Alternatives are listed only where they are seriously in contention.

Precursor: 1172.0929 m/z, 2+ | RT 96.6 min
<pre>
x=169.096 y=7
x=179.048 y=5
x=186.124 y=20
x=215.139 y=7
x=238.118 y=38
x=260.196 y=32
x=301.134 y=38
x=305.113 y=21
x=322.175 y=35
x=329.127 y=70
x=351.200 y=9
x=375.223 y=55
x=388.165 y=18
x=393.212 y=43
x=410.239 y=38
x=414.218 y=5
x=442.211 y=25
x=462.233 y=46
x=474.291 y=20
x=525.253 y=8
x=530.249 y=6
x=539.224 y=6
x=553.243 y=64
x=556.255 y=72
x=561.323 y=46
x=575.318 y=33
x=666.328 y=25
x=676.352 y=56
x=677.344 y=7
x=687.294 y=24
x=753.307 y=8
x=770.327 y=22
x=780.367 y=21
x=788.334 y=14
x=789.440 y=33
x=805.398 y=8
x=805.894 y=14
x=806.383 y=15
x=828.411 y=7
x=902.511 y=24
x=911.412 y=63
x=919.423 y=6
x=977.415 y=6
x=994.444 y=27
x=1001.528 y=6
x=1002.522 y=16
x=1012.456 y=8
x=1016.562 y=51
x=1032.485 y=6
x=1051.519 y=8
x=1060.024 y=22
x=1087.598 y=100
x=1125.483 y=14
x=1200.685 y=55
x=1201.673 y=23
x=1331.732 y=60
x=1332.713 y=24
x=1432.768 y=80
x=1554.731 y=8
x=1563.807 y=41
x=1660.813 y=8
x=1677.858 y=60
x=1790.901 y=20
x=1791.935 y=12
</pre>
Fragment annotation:
mz,ion
169.096,internal PA
260.196,y2
322.175,b3
329.127,internal PAC[+57.0215]
375.223,y3
388.165,internal C[+57.0215]LN
393.212,b4
442.211,internal LPAC[+57.0215]
474.291,y4
553.243,b5
556.255,internal PAC[+57.0215]LN
561.323,y5
666.328,b6
676.352,y6
687.294,internal PAC[+57.0215]LNM
780.367,b7
789.440,y7
902.511,y8
911.412,b8
994.444,b9-H2O
1012.456,b9
1016.562,y9
1051.519,y19-NH3++
1060.024,y19++
1087.598,y10
1125.483,b10-H2O
1200.685,y11
1331.732,y12
1432.768,y13
1554.731,b14
1563.807,y14
1660.813,y15-NH3
1677.858,y15
Interpretation: [-17.0265]-QLPAC[+57.0215]LNMTMIANLLDSVDLK (very high, 99%)
Modified residues: cyclisation to pyroglutamate on the N-terminus and carbamidomethylation on C5; Precursor error: +1.2 ppm; Matched intensity: 72%; Backbone bonds with an ion: 18 of 20; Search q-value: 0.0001; Protein: Vitellogenin (PSYICH_LOCUS4678, A0A9P0GB72); Protein's organism: Psylliodes chrysocephalus; Precursor neutral mass: 2342.171 Da; Order taken from the database: Q1-L2, L20-K21

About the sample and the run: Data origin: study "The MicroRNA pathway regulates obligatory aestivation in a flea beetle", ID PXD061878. organism=Psylliodes chrysocephalus. Experimental condition: material: whole body, adult females (pool of 4). The protease here was trypsin. Which instrument and fragmentation? Q Exactive and HCD.